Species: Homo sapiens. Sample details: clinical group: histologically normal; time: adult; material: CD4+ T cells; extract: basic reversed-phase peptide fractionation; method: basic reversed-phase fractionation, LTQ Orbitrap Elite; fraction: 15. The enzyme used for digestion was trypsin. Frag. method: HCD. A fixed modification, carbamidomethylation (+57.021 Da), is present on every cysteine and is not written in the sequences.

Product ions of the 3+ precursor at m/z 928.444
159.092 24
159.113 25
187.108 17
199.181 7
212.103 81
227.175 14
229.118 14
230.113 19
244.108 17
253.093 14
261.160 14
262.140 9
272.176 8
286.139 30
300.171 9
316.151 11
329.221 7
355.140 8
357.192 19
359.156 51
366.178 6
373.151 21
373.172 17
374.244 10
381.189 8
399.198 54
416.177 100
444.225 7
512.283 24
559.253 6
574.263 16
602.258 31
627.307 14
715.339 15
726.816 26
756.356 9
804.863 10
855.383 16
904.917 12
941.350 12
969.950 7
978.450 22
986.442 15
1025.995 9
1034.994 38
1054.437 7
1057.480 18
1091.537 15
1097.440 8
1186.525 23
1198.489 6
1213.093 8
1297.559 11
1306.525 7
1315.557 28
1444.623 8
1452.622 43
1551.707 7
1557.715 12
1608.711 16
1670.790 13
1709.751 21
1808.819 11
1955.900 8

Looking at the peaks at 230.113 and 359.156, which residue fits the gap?
It works out to 129.043, which fits glutamate (E) (residue mass 129.043).

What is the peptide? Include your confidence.
[Carbamyl]-SVEGWILFVTGVHEEATEEDIHDK (prob. 99%)

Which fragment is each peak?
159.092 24 imm(W)
159.113 25 ?
187.108 17 ?
199.181 7 internal IL-CO
212.103 81 b2-H2O
227.175 14 internal IL
229.118 14 internal VE
230.113 19 b2
244.108 17 internal GW
253.093 14 internal HD
261.160 14 internal LF
262.140 9 y2
272.176 8 internal WI-CO
286.139 30 internal VEG
300.171 9 internal WI
316.151 11 ?
329.221 7 ?
355.140 8 internal EGW-H2O
357.192 19 internal GWI
359.156 51 b3
366.178 6 internal VHE
373.151 21 internal EGW
373.172 17 ?
374.244 10 internal ILF
381.189 8 y3-H2O
399.198 54 y3
416.177 100 b4
444.225 7 ?
512.283 24 y4
559.253 6 ?
574.263 16 a5
602.258 31 b5
627.307 14 y5
715.339 15 b6
726.816 26 y12²⁺
756.356 9 y6
804.863 10 y14²⁺
855.383 16 y15²⁺
904.917 12 y16²⁺
941.350 12 ?
969.950 7 y17-NH3²⁺
978.450 22 y17²⁺
986.442 15 y8
1025.995 9 y18-H2O²⁺
1034.994 38 y18²⁺
1054.437 7 ?
1057.480 18 y9
1091.537 15 y19²⁺
1097.440 8 ?
1186.525 23 y10
1198.489 6 ?
1213.093 8 y21²⁺
1297.559 11 y11-H2O
1306.525 7 ?
1315.557 28 y11
1444.623 8 ?
1452.622 43 y12
1551.707 7 y13
1557.715 12 ?
1608.711 16 y14
1670.790 13 ?
1709.751 21 y15
1808.819 11 y16
1955.900 8 y17

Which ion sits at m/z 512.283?
Identity of m/z 512.283: y4 - the last 4 residues (IHDK), charge 1+.

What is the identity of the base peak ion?
The signal at m/z 416.177 is annotated b4: the first 4 residues (SVEG), charge 1+.